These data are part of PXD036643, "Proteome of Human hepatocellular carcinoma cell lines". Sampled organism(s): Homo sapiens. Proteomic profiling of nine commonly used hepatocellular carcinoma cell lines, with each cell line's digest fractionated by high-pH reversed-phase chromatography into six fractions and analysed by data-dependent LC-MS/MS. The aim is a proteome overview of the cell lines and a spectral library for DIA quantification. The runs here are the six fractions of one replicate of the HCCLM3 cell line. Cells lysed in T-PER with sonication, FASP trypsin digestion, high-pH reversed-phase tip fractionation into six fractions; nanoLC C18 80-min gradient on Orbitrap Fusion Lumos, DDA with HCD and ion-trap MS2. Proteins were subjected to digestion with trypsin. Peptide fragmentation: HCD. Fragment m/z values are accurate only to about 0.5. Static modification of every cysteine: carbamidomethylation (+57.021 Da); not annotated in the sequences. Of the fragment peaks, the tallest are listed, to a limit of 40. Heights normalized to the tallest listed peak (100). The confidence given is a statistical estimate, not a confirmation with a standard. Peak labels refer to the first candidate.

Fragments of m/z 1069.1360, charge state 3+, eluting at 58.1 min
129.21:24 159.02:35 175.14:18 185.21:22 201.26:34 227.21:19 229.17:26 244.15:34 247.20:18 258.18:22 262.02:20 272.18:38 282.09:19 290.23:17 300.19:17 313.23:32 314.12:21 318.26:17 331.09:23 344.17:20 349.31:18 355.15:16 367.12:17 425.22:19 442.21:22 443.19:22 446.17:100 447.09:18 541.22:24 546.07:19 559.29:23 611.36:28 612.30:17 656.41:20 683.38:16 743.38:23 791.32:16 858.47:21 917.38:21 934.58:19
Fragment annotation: 129.21: y1-H2O, 159.02: W immonium, 175.14: y3^2, 201.26: a2, 229.17: b2, 244.15: y2-H2O, 262.02: y2, 344.17: b3, 349.31: y3, 446.17: y4, 447.09: y4 iso1, 541.22: b5-H2O, 559.29: y5 or b5, 656.41: y6, 743.38: y7, 858.47: y8 or b7
Best hit: VEDQSIWPSMDDDEEESGAKVDSPLPSDK (90%)
Precursor error: -2.1 ppm; Intensity explained: 48%; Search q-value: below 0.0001; Protein: Transmembrane protein 115 (TMEM115, Q12893); Organism: Homo sapiens; Order not shown by the fragments: V1-E2, Q4-D22, P24-L25, D28-K29